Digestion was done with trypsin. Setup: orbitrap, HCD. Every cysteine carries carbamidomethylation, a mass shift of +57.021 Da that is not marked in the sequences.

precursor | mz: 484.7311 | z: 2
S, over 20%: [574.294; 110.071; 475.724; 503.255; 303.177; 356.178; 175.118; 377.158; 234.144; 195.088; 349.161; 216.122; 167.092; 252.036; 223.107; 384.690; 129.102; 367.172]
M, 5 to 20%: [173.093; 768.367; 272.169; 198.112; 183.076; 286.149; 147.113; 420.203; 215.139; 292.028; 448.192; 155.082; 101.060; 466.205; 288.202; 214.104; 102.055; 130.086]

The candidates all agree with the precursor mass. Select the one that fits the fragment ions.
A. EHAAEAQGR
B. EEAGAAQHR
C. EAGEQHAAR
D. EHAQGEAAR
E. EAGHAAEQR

Best fit: E
Totals of matched b and y ions: 3 for A, 2 for B, 5 for C, 4 for D and 9 for E.

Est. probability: 0.99
Assignments: 175.118 = y1, 303.177 = y2, 503.255 = y4, 574.294 = y5, 356.178 = y6++, 768.367 = y7, 384.690 = y7++, 420.203 = y8++, 466.205 = b5, 286.149 = y2-NH3, 183.076 = b2-H2O, 377.158 = b4-H2O, 448.192 = b5-H2O, 102.055 = a1, 173.093 = a2, 475.724 = precursor-H2O++, 167.092 = internal GH-CO, 195.088 = internal GH, 110.071 = immonium H